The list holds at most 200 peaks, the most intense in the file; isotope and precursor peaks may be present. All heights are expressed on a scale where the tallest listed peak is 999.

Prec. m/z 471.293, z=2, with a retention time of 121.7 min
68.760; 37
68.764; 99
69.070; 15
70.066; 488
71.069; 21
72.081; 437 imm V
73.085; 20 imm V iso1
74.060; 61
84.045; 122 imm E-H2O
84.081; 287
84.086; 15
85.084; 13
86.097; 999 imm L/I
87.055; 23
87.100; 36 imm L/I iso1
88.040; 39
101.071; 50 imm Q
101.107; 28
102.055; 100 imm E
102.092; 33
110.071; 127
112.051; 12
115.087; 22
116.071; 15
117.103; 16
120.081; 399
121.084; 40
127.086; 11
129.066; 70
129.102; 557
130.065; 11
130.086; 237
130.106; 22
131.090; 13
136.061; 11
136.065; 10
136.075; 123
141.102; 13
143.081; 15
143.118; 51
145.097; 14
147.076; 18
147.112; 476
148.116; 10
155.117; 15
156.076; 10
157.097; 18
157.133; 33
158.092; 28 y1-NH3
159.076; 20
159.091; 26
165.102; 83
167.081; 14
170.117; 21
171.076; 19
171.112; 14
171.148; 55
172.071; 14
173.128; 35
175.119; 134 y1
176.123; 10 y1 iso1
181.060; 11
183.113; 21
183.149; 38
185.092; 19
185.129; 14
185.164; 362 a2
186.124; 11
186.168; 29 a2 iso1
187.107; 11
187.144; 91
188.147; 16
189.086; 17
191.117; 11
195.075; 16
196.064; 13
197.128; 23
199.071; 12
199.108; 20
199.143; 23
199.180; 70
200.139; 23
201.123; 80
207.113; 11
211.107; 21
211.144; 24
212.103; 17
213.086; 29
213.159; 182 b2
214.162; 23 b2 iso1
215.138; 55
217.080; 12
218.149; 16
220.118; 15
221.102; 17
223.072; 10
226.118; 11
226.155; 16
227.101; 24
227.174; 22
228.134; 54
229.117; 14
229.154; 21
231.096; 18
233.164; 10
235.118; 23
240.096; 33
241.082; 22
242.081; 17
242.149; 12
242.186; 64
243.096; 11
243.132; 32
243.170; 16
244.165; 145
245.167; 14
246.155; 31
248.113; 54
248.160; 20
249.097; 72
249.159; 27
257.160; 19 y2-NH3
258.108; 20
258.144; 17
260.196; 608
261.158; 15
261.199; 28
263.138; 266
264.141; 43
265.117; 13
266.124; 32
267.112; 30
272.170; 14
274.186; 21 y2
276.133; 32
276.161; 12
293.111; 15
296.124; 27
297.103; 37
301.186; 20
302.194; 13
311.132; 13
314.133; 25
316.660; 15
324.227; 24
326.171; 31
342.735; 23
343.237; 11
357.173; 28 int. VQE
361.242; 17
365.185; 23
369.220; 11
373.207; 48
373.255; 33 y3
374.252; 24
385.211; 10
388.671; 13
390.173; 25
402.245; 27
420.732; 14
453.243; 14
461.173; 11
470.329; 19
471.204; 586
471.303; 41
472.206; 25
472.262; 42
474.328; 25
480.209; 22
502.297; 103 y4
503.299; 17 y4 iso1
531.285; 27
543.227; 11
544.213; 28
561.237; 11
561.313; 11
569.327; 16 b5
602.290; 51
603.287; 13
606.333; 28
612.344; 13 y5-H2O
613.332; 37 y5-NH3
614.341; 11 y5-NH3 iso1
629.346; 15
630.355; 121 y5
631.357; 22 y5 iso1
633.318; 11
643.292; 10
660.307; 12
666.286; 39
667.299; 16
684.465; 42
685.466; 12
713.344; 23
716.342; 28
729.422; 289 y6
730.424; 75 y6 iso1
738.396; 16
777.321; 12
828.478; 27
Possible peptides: {"LVVQEVVR": "almost certain, 99%"}
PTMs: none
Elemental formula: C42H76N12O12
Matched intensity: 29%
Backbone bonds with an ion: 6 of 7
Taxon: Danio rerio
Precursor neutral mass: 940.571 Da
Stretches of unproven order: L1-V2

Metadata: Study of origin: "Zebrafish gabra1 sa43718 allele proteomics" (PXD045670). The sample was sourced from Danio rerio. Sample details: material: whole brain homogenate. Cleaved with trypsin. These spectra were measured on Q Exactive.